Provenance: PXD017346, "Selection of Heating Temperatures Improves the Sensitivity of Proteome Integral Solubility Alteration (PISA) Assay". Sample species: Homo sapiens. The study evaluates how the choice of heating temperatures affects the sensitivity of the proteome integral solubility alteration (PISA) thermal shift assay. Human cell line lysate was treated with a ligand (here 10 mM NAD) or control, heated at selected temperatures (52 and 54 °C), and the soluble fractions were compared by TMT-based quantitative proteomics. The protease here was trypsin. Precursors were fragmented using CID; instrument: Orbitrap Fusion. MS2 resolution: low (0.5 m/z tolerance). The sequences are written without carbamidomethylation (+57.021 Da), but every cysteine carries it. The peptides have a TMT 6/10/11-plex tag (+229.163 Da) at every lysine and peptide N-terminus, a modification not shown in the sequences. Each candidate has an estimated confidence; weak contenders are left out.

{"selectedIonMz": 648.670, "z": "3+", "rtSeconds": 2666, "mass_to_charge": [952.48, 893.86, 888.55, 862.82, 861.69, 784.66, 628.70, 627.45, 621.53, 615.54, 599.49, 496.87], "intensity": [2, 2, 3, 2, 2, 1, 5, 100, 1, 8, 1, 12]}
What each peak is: none
Candidate: no confident match
Observed mass: 1942.988 Da